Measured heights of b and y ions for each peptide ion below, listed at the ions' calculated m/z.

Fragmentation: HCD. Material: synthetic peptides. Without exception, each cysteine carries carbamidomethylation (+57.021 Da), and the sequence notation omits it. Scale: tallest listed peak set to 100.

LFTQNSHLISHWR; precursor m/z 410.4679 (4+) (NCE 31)
175.12 (25) y1
249.63 (8) y3 2+
261.16 (9) b2
293.15 (7) y4 2+
316.84 (2) y7 3+
345.85 (1) y8 3+
349.69 (3) y5 2+
361.20 (33) y2
362.21 (7) b3
406.23 (7) y6 2+
460.24 (2) y11 3+
474.76 (29) y7 2+
498.26 (23) y3
518.28 (17) y8 2+
575.30 (38) y9 2+
585.29 (100) y4
639.33 (10) y10 2+
639.83 (9) b11 2+
689.85 (28) y11 2+
698.37 (82) y5
811.46 (46) y6
948.52 (11) y7
1035.55 (6) y8
1149.59 (5) y9

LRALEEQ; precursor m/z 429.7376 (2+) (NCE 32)
147.08 (81) y1
270.19 (6) b2
341.23 (25) b3
454.31 (63) b4
583.36 (100) b5
712.40 (58) b6

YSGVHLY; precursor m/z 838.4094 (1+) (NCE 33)
182.08 (2) y1
251.10 (5) b2
295.17 (8) y2
308.12 (10) b3
407.19 (6) b4
432.22 (72) y3
531.29 (3) y4
544.25 (100) b5
588.31 (8) y5
657.34 (63) b6
675.35 (12) y6

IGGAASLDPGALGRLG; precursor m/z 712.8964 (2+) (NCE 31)
171.11 (3) b2
228.13 (11) b3
299.17 (9) b4
370.21 (6) b5
370.72 (3) y8 2+
402.25 (9) y4
457.24 (5) b6
515.33 (6) y5
570.32 (2) b7
586.37 (2) y6
618.84 (1) b14 2+
643.39 (3) y7
685.35 (7) b8
740.44 (100) y8
855.47 (20) y9
968.55 (9) y10
1055.58 (17) y11
1126.62 (9) y12
1254.68 (1) y14
1311.70 (3) y15

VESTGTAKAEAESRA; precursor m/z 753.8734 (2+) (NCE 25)
229.12 (15) b2
333.19 (32) y3
533.27 (15) y5
545.78 (11) y11 2+
596.30 (15) y12 2+
639.82 (100) y13 2+
662.31 (11) y6
704.34 (28) y14 2+
709.35 (17) b14 2+
733.35 (34) y7
774.40 (11) b8
845.44 (11) b9
861.44 (23) y8
932.48 (19) y9
974.48 (9) b10
1033.53 (9) y10
1090.55 (21) y11
1174.56 (21) b12
1278.63 (6) y13

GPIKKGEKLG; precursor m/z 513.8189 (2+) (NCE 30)
155.08 (27) b2
189.12 (12) y2
268.17 (14) b3
317.22 (8) y3
396.26 (5) b4
419.76 (56) b8 2+
476.30 (100) b9 2+
485.31 (10) y9 2+
503.28 (9) y5
524.36 (7) b5
631.38 (21) y6
710.42 (9) b7
759.47 (23) y7
838.51 (10) b8
872.56 (9) y8

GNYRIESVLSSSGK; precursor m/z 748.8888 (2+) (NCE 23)
147.11 (80) y1
204.13 (73) y2
291.17 (60) y3
378.20 (46) y4
460.24 (25) b8 2+
465.23 (100) y5
491.24 (29) b4
578.31 (62) y6
733.36 (79) b6
764.41 (62) y8
919.46 (64) b8
1006.54 (40) y10
1032.55 (95) b9
1119.58 (46) b10
1206.61 (44) b11
1293.64 (66) b12
1350.66 (37) b13

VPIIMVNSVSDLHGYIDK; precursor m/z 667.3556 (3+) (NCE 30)
147.11 (36) y1
197.13 (86) b2
262.14 (34) y2
310.21 (46) b3
366.69 (17) y6 2+
375.22 (22) y3
423.23 (17) y7 2+
423.30 (19) b4
524.26 (18) y9 2+
554.34 (27) b5
573.79 (8) y10 2+
595.31 (65) y5
617.31 (10) y11 2+
674.33 (46) y12 2+
723.86 (55) y13 2+
732.37 (57) y6
789.39 (65) y14 2+
845.45 (24) y7
845.93 (94) y15 2+
854.48 (31) b8
902.47 (34) y16 2+
951.00 (8) y17 2+
960.48 (26) y8
1047.51 (100) y9
1146.58 (22) y10
1233.61 (35) y11
1347.65 (41) y12
1446.72 (20) y13
1577.76 (6) y14

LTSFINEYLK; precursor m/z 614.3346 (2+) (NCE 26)
147.11 (4) y1
215.14 (30) b2
260.20 (2) y2
302.17 (1) b3
390.22 (1) y6 2+
423.26 (4) y3
449.24 (3) b4
463.75 (2) y7 2+
507.27 (4) y8 2+
552.30 (3) y4
557.79 (4) y9 2+
666.35 (20) y5
779.43 (27) y6
926.50 (20) y7
1013.53 (100) y8
1114.58 (22) y9

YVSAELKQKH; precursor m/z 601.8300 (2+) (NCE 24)
156.08 (100) y1
263.14 (28) b2
284.17 (5) y2
350.17 (7) b3
412.23 (6) y3
421.21 (2) b4
427.25 (3) y7 2+
470.76 (62) y8 2+
520.30 (11) y9 2+
524.30 (3) b9 2+
540.33 (8) y4
550.25 (5) b5
653.41 (8) y5
663.33 (5) b6
782.45 (8) y6
791.43 (5) b7
853.49 (6) y7
919.49 (10) b8
940.52 (44) y8
1047.58 (59) b9

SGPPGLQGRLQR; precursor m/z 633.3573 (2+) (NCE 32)
145.06 (5) b2
175.12 (77) y1
242.11 (30) b3
303.18 (7) y2
339.17 (5) b4
396.19 (5) b5
416.26 (12) y3
509.27 (12) b6
512.80 (7) y9 2+
546.30 (5) b11 2+
561.33 (100) y10 2+
589.84 (23) y11 2+
629.38 (5) y5
637.33 (5) b7
757.44 (7) y6
850.45 (9) b9
927.55 (5) y8
963.54 (7) b10
1024.60 (26) y9
1091.60 (49) b11

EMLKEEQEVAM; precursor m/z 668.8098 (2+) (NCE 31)
150.06 (91) y1
221.10 (100) y2
261.09 (22) b2
320.16 (10) y3
374.17 (4) b3
444.71 (4) b7 2+
502.27 (3) b4
509.23 (29) b8 2+
558.77 (4) b9 2+
577.27 (2) y5
631.31 (10) b5
760.35 (9) b6
888.41 (14) b7
963.45 (5) y8
1017.46 (61) b8
1076.53 (4) y9
1116.52 (21) b9
1187.56 (4) b10

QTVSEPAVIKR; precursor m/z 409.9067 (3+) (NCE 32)
175.12 (33) y1
208.65 (3) y3 2+
230.11 (3) b2
258.19 (5) y4 2+
293.71 (4) y5 2+
303.21 (20) y2
329.18 (1) b3
342.23 (100) y6 2+
416.30 (55) y3
450.27 (9) y8 2+
499.80 (1) y9 2+
515.37 (67) y4
545.26 (3) b5
586.40 (53) y5
683.46 (88) y6
812.50 (5) y7
899.53 (15) y8

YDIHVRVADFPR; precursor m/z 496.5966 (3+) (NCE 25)
175.12 (2) y1
272.17 (2) y2
279.10 (29) b2
392.18 (3) b3
392.71 (10) b6 2+
419.24 (32) y3
430.74 (18) y7 2+
442.24 (27) b7 2+
477.76 (7) b8 2+
480.27 (50) y8 2+
529.24 (8) b4
534.27 (9) y4
535.27 (18) b9 2+
548.80 (100) y9 2+
605.35 (84) y10 2+
608.81 (2) b10 2+
628.31 (4) b5
662.86 (88) y11 2+
704.37 (4) y6